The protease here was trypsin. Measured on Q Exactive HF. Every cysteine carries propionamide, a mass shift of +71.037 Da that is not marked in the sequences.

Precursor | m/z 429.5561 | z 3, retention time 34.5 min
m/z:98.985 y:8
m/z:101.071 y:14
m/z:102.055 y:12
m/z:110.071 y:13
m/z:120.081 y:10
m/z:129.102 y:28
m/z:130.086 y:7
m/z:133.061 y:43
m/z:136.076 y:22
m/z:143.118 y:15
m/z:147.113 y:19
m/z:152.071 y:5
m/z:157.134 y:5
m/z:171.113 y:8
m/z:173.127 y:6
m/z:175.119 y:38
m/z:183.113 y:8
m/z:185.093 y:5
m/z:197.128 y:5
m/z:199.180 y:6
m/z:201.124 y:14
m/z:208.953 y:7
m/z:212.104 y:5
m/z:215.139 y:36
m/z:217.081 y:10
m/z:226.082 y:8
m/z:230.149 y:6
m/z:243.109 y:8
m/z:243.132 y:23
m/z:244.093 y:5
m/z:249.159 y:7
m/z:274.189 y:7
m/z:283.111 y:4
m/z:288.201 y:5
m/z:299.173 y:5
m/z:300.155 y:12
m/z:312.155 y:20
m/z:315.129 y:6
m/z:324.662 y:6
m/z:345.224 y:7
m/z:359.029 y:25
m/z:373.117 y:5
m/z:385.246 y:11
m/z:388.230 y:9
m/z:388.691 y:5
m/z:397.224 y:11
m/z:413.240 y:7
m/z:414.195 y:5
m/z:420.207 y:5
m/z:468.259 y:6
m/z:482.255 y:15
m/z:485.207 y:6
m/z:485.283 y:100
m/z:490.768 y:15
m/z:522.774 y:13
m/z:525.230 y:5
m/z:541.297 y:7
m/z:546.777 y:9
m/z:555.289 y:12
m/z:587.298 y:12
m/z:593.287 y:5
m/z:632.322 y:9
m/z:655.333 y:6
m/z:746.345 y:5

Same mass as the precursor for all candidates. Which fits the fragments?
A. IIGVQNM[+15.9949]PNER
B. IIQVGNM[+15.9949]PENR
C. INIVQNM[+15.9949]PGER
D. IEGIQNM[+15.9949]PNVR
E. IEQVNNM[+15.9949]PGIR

Select D (IEGIQNM[+15.9949]PNVR).

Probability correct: 99%
Ions assigned:
485.283 y4
175.119 y1
215.139 a2
243.132 b2
490.768 y9-CH4SO^2
101.071 Imm-Q
522.774 y9^2
102.055 Imm-E
587.298 y10^2
300.155 b3
555.289 y10-CH4SO^2
385.246 a4
632.322 y5
388.230 y3
541.297 b5
274.189 y2
413.240 b4
468.259 y4-NH3
655.333 b6
299.173 GIQ internal